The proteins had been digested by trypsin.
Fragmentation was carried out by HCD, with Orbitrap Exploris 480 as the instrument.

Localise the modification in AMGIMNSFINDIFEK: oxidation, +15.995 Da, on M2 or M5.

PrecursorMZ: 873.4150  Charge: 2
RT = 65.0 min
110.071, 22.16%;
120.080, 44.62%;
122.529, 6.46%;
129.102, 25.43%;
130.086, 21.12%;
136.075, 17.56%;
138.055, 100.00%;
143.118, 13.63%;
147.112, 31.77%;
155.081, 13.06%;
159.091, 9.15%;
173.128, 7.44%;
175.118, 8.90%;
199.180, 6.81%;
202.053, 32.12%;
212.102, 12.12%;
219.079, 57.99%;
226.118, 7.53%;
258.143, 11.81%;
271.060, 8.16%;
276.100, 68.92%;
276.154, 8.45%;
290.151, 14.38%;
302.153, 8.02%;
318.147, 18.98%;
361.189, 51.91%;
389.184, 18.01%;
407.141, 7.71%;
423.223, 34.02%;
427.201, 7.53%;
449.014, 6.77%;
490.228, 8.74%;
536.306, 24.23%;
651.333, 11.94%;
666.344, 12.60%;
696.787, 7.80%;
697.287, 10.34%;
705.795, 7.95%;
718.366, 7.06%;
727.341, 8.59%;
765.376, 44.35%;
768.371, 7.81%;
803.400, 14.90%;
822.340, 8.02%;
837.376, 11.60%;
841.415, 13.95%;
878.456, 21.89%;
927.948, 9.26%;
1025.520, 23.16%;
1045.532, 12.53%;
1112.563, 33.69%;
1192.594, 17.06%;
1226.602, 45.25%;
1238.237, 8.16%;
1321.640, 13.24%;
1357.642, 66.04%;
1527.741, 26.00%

The location is M2: AM(+15.99)GIMNSFINDIFEK. The ion evidence from b2 at 219.079, b3 at 276.100 and y11 at 1357.642 matches a modified M2 and not a modification on M5.

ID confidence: 0.99
Ions assigned: 147.112 = y1 +K; 276.154 = y2 +E; 423.223 = y3 +F; 536.306 = y4 +I; 651.333 = y5 +D; 765.376 = y6 +N; 878.456 = y7 +I; 1025.520 = y8 +F; 1112.563 = y9 +S; 1226.602 = y10 +N; 1357.642 = y11 +M; 1527.741 = y13 +GI; 219.079 = b2 +AM(+15.99); 276.100 = b3 +G; 389.184 = b4 +I; 129.102 = y1-H2O; 130.086 = y1-NH3; 258.143 = y2-H2O; 155.081 = b2-CH4SO; 212.102 = b3-CH4SO; 361.189 = a4; 841.415 = p-CH4SO 2+; 302.153 = internal-GIM; 318.147 = internal-M(+15.99)GI; 490.228 = internal-FIND; 120.080 = immonium F